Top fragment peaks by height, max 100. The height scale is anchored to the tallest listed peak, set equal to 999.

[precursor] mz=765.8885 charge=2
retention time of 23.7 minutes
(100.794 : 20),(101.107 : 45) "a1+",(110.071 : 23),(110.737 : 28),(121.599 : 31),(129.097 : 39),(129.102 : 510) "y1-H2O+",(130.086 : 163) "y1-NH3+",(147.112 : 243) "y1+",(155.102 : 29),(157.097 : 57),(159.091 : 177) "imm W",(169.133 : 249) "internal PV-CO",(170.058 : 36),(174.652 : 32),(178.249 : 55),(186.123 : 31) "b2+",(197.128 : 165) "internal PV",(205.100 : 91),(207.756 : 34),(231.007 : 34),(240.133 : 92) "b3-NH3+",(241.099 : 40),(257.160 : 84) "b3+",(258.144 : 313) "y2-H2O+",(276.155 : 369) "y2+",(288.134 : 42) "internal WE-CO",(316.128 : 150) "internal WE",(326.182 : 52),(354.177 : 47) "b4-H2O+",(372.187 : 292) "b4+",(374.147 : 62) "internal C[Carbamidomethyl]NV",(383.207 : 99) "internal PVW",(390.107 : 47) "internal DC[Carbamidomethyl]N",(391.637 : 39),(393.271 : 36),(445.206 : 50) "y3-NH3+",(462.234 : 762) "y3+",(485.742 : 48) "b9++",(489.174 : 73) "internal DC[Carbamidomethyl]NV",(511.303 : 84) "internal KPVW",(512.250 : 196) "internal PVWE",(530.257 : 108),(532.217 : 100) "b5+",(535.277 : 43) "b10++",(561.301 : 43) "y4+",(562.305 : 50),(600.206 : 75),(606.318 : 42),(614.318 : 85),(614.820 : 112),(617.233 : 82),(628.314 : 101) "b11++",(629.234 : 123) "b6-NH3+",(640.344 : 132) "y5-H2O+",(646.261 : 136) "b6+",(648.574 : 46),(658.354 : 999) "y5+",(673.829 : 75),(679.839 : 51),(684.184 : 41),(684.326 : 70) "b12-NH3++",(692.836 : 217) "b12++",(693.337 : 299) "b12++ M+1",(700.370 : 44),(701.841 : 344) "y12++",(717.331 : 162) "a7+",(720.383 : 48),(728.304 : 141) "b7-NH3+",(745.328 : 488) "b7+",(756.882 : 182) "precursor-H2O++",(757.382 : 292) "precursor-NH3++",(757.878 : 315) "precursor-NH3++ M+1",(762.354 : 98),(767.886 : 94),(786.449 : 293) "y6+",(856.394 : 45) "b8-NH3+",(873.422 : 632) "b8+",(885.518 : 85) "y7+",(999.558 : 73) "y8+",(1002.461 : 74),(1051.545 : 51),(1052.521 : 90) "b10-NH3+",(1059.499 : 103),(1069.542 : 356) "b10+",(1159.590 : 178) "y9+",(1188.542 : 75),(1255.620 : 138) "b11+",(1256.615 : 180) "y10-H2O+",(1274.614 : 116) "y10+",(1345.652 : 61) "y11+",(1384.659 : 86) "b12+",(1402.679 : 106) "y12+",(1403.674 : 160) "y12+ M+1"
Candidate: KGADC[Carbamidomethyl]NVKPVWEK
Estimated confidence: high, 99%
Theoretical neutral mass: 1529.7660 Da | Precursor mass error: -2.4 ppm | Intensity explained: 85% | Bonds covered: 12 of 12 | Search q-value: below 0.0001

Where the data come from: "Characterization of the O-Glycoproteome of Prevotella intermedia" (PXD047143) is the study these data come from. In terms of species, the sample is from Prevotella intermedia ATCC 25611 = DSM 20706. The sample: strain: ATCC 25611. Digestion protease: trypsin. Mass spectrometer used: Orbitrap Fusion Lumos.